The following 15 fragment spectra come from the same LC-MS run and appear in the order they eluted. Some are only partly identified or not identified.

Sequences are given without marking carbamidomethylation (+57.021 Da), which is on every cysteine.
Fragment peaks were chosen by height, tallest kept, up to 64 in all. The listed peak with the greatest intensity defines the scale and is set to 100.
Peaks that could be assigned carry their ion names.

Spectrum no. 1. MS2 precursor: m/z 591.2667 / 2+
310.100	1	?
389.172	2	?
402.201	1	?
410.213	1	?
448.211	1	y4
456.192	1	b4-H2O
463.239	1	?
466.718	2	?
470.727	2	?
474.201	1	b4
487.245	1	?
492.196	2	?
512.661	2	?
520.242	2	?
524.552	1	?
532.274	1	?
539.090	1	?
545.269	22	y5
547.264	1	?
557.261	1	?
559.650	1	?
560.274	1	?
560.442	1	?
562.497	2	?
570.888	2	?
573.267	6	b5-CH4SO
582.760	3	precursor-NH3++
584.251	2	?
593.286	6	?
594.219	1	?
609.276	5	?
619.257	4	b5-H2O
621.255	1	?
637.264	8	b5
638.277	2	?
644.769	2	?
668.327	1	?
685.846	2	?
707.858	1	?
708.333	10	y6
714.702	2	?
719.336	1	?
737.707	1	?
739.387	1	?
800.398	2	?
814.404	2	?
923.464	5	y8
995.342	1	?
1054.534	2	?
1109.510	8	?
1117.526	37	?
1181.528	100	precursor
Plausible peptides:
* (pyro)-QM(ox)SKYPSGER, high
Formula: C49H76N14O18S

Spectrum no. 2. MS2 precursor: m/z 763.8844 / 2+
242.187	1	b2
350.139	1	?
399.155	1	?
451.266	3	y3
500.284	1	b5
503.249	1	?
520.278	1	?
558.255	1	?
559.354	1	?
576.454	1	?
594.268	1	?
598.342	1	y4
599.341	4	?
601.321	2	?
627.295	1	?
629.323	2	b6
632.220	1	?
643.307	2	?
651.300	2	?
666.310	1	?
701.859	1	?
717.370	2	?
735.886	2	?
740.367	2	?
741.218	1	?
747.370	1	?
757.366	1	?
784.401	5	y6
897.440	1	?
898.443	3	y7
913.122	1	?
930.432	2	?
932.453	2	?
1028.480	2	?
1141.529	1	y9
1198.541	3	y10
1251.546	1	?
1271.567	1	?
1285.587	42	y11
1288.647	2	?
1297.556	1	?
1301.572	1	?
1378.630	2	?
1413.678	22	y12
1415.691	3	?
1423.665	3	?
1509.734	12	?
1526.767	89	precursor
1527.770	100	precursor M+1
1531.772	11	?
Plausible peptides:
* IKSGNENGEFYLR, very high
Formula: C67H103N19O22 | From protein: EGF-containing fibulin-like extracellular matrix protein 1 (EFEMP1, Q12805) | Location: 428-440

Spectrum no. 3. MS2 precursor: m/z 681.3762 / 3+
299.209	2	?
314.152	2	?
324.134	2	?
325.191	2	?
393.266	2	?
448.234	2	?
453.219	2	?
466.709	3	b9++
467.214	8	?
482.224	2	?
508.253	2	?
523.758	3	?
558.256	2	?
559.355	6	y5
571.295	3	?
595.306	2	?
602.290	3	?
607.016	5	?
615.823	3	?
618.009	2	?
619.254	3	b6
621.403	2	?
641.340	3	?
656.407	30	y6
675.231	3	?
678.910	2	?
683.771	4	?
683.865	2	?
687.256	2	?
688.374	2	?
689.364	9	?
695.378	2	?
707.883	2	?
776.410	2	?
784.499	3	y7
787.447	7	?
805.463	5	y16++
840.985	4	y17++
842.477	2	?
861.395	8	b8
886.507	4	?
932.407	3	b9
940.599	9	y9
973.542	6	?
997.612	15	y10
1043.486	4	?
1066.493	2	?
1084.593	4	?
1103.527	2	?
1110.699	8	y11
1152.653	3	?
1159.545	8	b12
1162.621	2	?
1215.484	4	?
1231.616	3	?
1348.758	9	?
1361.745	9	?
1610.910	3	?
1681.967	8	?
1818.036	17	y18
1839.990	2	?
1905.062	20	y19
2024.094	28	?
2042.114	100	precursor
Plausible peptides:
* HSHAGELEALGGVKPAVLTR, very high
Formula: C89H148N28O27 | From protein: Band 3 anion transport protein (SLC4A1, P02730) | Location: 161-180

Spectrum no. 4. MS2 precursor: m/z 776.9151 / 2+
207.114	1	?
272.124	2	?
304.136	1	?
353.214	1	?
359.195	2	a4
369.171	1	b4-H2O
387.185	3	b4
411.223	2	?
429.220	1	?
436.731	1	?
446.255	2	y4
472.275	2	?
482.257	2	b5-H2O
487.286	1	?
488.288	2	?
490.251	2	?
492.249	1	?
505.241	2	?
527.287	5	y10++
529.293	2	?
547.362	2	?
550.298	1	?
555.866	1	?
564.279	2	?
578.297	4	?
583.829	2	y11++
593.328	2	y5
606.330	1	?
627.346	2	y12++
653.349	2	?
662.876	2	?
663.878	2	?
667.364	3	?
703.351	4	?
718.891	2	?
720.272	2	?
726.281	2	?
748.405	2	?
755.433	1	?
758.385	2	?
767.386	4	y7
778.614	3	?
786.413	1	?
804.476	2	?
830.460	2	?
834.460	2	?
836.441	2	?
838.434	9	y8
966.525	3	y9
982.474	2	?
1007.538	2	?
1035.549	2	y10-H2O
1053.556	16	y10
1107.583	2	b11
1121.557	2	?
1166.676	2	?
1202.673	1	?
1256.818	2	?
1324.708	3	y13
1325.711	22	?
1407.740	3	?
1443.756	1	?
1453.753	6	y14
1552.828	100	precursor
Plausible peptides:
* VEASISKASSFLGEK, very high
Formula: C68H113N17O24 | From protein: Complement C4-B (C4B, P0C0L5) | Location: 1168-1182

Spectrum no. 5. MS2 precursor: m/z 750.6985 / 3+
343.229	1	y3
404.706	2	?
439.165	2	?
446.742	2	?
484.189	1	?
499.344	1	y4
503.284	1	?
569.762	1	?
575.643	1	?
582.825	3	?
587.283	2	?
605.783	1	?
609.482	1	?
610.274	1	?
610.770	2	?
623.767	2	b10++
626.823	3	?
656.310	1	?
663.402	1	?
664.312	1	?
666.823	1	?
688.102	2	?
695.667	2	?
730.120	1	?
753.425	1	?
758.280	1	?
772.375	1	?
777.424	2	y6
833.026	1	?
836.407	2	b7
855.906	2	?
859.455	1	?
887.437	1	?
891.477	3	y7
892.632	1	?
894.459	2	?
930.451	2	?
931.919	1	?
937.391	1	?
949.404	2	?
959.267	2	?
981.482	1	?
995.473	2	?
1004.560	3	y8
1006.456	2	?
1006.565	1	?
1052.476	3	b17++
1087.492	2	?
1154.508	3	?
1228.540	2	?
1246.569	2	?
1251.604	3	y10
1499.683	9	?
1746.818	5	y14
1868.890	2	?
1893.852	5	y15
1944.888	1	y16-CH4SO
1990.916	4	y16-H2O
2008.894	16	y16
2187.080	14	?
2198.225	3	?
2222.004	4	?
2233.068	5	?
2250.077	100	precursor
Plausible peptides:
* LKDM(ox)GFQYSCINDYRPVK, very high
Formula: C99H152N26O30S2 | From protein: ADP-ribosyl cyclase/cyclic ADP-ribose hydrolase 2 (BST1, Q10588) | Location: 250-267

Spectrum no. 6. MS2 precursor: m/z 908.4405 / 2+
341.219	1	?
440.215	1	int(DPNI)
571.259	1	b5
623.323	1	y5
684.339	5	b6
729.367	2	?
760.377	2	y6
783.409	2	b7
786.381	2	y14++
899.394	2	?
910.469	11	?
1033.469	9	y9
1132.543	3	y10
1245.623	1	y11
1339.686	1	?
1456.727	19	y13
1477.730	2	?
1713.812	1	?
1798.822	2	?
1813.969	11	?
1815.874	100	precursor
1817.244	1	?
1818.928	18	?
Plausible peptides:
* IMDPNIVGSEHYDVAR, high
Formula: C78H122N22O26S | From protein: ATP synthase F(1) complex subunit beta, mitochondrial (ATP5F1B, P06576) | Location: 407-422

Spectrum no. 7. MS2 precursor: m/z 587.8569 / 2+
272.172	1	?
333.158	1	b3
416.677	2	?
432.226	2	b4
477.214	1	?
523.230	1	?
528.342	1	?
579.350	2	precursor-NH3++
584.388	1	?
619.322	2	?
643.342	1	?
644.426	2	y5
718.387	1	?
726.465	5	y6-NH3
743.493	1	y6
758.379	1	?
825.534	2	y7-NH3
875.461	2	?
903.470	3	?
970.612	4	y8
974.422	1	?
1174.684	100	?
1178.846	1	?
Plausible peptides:
* GFQVVVTLRR, high
Formula: C53H91N17O13 | From protein: Complement C1s subcomponent (C1S, P09871) | Location: 211-220

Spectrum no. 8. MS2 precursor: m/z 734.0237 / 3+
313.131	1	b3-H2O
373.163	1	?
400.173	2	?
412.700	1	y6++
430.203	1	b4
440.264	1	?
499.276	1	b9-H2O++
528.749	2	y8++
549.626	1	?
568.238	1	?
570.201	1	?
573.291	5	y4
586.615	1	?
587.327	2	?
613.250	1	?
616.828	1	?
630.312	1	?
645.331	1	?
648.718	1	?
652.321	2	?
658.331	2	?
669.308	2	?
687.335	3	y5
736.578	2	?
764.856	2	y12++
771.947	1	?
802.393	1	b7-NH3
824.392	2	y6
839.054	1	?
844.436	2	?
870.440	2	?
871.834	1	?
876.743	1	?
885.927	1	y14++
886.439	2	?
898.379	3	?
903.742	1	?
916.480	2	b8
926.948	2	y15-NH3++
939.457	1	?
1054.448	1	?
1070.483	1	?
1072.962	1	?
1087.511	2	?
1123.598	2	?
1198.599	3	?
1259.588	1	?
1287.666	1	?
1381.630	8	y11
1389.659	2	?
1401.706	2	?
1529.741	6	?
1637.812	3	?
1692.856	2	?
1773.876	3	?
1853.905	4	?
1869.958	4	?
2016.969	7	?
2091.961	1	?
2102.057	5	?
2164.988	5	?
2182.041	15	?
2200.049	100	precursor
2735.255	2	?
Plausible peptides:
* GSWVNKFPVEMTHNHNFR, high
Formula: C99H142N30O26S | From protein: Heparin cofactor 2 (SERPIND1, P05546) | Location: 297-314

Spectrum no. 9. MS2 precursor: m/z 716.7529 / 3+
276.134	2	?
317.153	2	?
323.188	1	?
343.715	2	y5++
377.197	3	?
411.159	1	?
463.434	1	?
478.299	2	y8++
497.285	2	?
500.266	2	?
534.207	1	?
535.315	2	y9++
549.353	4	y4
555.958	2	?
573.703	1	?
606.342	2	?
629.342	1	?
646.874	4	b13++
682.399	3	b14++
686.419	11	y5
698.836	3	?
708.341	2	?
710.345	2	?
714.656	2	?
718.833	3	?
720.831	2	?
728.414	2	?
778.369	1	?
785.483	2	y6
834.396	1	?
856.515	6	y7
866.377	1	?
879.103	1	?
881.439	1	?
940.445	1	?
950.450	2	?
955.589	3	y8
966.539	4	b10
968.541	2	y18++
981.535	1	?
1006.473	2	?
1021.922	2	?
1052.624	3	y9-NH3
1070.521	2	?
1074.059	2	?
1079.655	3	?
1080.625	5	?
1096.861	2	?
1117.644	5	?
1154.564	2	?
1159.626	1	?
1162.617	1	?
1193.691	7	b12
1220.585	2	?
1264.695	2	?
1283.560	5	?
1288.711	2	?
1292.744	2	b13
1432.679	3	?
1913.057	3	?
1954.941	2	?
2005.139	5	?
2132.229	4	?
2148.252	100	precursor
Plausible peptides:
* VLDAVRGSPAINVAVHVFRK, high
Formula: C97H162N30O25 | From protein: Transthyretin (TTR, P02766) | Location: 36-55

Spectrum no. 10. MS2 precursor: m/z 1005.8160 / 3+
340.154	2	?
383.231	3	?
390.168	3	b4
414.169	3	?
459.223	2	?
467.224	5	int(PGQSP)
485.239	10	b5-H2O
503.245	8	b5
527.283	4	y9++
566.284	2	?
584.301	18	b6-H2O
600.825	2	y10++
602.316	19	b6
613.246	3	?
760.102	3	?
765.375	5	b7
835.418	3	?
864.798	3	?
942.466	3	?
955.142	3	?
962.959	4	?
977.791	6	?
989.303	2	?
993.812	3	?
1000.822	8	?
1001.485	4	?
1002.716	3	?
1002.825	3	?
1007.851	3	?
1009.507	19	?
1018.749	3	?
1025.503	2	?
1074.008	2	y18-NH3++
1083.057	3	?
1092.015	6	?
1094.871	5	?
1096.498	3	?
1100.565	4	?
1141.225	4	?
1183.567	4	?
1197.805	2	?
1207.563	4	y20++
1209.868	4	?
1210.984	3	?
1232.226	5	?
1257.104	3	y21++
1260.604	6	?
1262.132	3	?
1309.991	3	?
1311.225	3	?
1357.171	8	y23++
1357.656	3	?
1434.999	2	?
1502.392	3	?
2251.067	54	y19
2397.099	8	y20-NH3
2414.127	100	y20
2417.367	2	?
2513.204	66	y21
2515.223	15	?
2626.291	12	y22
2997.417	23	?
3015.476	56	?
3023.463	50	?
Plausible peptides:
* SSQSLVYSDGNTYLNWFQQRPGQSPR, high
Formula: C132H195N39O43

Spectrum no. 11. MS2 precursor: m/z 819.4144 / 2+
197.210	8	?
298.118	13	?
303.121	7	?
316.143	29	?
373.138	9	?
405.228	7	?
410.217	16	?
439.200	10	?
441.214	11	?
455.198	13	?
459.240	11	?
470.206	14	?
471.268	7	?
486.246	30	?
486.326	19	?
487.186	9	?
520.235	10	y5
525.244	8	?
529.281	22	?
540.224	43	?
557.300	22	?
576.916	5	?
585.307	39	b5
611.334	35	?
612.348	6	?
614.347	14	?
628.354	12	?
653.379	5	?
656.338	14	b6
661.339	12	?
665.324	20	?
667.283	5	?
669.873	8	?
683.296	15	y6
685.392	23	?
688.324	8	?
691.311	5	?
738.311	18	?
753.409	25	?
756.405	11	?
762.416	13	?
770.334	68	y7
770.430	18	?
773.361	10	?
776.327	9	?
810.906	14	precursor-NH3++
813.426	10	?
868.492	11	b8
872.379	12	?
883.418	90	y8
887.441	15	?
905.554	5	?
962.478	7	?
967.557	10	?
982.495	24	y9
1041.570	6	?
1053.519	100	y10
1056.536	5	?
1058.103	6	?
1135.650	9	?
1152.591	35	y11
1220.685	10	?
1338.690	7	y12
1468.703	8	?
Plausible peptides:
* GLEWVAVISYDGSNK, very high
Formula: C74H112N18O24

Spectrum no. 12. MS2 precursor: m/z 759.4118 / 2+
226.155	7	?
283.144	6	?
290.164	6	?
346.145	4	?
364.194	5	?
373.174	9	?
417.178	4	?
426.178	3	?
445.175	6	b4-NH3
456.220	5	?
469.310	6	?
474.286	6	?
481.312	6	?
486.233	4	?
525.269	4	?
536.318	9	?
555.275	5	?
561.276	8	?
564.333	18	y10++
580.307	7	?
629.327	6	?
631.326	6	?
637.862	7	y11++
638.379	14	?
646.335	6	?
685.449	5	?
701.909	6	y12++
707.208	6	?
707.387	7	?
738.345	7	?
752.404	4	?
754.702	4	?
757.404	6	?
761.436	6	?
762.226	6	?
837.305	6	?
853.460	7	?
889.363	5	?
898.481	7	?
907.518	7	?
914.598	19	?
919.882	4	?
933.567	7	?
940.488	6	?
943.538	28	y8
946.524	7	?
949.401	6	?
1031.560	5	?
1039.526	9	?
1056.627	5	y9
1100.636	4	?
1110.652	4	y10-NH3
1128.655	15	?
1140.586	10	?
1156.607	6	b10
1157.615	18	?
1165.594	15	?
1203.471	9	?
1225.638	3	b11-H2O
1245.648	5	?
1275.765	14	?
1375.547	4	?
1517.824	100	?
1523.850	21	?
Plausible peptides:
* DQFALAFHLISQK, high
Formula: C71H108N18O19 | From protein: Epidermal growth factor receptor substrate 15 (EPS15, P42566) | Location: 280-292

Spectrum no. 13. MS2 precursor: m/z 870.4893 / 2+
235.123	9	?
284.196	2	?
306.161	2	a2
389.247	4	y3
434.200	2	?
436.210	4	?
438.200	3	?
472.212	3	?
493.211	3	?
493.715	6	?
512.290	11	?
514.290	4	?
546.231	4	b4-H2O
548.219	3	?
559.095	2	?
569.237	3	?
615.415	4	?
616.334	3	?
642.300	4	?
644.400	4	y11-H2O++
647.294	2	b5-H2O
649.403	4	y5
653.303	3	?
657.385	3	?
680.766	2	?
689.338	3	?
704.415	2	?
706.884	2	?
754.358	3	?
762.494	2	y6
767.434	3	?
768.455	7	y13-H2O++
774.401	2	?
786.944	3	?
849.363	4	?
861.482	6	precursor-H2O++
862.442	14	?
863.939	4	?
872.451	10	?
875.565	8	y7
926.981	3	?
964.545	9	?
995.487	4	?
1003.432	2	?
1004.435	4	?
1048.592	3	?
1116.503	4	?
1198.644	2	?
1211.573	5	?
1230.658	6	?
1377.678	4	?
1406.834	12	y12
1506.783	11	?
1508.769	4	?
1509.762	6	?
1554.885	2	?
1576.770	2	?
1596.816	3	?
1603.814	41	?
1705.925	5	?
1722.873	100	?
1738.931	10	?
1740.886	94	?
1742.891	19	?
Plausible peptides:
* WFTETSIILFLNKK, high
Formula: C85H130N18O21 | From protein: Guanine nucleotide-binding protein G(i) subunit alpha-3 (GNAI3, P08754) | Location: 258-271

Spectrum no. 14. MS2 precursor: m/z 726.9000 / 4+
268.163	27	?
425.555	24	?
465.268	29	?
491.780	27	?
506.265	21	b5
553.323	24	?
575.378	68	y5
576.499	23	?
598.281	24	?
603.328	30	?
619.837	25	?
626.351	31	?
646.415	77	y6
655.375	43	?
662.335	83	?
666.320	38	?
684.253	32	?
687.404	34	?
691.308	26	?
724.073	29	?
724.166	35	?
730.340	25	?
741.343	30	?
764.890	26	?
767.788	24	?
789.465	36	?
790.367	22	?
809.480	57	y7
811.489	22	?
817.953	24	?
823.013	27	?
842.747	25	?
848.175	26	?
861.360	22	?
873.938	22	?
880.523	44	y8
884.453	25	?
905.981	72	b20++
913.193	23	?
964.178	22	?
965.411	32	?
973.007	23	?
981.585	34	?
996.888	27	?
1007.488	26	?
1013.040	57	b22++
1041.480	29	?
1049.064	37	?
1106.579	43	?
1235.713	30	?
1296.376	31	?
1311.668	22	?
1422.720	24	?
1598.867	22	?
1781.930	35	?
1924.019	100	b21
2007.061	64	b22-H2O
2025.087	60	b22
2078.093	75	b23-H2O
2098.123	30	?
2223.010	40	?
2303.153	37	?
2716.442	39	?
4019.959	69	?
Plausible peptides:
* ASSFLGEKASAGLLGAHAAAITAYALTLTK, low

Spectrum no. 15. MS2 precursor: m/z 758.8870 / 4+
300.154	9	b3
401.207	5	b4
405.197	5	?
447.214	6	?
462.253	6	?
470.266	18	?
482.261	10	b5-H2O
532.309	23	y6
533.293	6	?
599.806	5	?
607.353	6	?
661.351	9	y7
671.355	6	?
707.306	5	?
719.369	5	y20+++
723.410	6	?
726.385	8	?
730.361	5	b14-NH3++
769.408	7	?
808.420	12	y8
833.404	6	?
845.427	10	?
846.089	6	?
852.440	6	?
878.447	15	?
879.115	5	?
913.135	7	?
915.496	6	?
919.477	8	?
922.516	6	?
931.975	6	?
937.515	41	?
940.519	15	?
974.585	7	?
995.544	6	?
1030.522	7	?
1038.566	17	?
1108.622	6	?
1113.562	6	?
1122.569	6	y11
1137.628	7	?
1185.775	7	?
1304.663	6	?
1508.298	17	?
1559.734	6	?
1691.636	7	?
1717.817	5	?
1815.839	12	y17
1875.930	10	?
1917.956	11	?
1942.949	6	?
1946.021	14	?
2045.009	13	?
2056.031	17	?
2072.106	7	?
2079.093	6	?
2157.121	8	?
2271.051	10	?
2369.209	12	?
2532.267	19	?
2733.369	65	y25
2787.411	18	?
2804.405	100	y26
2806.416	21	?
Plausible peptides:
* DLATVYVDVLKDSGRDYVSQFEGSALGK, high
Formula: C134H210N34O46 | From protein: Apolipoprotein A-I (APOA1, P02647) | Location: 37-64

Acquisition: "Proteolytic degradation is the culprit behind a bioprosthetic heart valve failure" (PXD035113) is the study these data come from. Sample source (organism): Homo sapiens. The digest was prepared with trypsin. The mass spectrometer was maXis.